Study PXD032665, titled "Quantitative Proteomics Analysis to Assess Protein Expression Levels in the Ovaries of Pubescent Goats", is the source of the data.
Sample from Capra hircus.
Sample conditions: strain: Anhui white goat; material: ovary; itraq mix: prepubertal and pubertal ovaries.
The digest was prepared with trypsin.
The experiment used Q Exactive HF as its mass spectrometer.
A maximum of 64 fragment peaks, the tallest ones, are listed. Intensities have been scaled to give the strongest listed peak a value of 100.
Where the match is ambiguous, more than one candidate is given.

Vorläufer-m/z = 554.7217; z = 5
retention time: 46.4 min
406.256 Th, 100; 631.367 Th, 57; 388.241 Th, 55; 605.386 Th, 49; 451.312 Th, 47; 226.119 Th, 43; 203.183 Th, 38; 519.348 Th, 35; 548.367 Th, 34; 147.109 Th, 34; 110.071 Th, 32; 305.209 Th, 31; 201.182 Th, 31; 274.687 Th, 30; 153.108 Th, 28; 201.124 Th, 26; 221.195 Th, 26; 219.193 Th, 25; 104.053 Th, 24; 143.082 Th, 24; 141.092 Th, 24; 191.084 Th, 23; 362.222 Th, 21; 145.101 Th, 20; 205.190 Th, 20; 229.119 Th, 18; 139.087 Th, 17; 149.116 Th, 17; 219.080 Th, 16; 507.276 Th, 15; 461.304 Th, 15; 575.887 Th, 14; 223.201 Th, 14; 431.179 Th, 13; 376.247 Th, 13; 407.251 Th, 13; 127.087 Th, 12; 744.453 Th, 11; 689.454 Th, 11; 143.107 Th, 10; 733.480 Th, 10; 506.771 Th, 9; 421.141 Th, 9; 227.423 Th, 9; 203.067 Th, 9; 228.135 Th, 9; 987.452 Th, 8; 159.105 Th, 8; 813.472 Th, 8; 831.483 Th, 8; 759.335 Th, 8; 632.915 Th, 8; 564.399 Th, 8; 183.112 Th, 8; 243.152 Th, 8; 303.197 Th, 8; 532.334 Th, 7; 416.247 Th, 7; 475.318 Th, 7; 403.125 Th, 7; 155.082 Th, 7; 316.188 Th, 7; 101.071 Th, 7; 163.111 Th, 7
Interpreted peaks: 101.071 Q immonium | 104.053 M immonium | 274.687 y(2)²⁺ | 303.197 y(3)²⁺ | 305.209 tag ion | 406.256 b(1) | 451.312 y(1) | 475.318 a(2) | 519.348 y(4)²⁺ | 548.367 y(2) | 575.887 y(5)²⁺ | 605.386 y(3) | 631.367 b(3) | 632.915 y(6)²⁺ | 689.454 y(7)²⁺ | 744.453 b(4) | 813.472 b(5)-H2O | 831.483 b(5)
Candidate: [iTRAQ8plex]-TPQISMSDIDLNLK[iTRAQ8plex]GPK[iTRAQ8plex] (confidence 99%)
Elemental formula: C101[13C]21H209N30[15N]3O36S
Precursor mass error: -5.5 ppm
Intensity explained: 38%
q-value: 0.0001
Measured neutral mass: 2768.572 Da